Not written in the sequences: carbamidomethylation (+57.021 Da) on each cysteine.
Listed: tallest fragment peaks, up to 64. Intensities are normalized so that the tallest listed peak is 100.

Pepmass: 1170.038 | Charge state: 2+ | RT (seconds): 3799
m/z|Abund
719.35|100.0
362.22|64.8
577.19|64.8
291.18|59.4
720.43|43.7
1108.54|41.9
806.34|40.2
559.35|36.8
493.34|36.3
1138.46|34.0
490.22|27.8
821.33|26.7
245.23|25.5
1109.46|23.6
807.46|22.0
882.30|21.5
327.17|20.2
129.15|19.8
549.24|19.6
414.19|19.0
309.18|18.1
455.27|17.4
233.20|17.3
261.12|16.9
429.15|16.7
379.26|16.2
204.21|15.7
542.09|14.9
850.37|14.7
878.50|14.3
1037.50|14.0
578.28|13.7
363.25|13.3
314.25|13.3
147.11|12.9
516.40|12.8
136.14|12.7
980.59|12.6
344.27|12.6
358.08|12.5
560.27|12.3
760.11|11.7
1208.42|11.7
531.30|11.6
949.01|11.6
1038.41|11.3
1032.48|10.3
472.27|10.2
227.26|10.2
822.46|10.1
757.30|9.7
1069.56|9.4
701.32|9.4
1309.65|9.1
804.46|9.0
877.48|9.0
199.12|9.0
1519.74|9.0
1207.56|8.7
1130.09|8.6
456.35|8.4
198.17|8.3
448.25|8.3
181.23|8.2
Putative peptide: YPTQSPM[Oxidation]PLTVACASPEMASGK
P(correct): 99%
Not ruled out: nothing close
Mods: oxidation on M7
Matched intensity: 64%
Bond coverage: 14 of 21
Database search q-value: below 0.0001
Ions assigned:
129.15 → y1-H2O
147.11 → y1
204.21 → y2
233.20 → a2
261.12 → b2
291.18 → y3
344.27 → b3-H2O or y4-H2O
362.22 → y4 or b3
472.27 → b4-H2O
490.22 → b4
493.34 → y5
549.24 → a5
559.35 → b5-H2O
577.19 → b5
578.28 → b5 iso1
701.32 → y7-H2O
719.35 → y7
720.43 → y7 iso1
760.11 → y15++
804.46 → b7-NH3
806.34 → y8
807.46 → y8 iso1
821.33 → b7
822.46 → b7 iso1
877.48 → y9
1037.50 → y10
1038.41 → y10 iso1
1108.54 → y11
1109.46 → y11 iso1
1207.56 → y12

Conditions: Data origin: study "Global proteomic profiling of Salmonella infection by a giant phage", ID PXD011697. The sample: organism: Salmonella enterica serovar Typhimurium; material: cells; medium: M9CA medium with glucose. Enzyme used for proteolysis: trypsin. Recorded on Orbitrap Fusion Lumos. The fragment scans are low resolution (about ±0.5 m/z).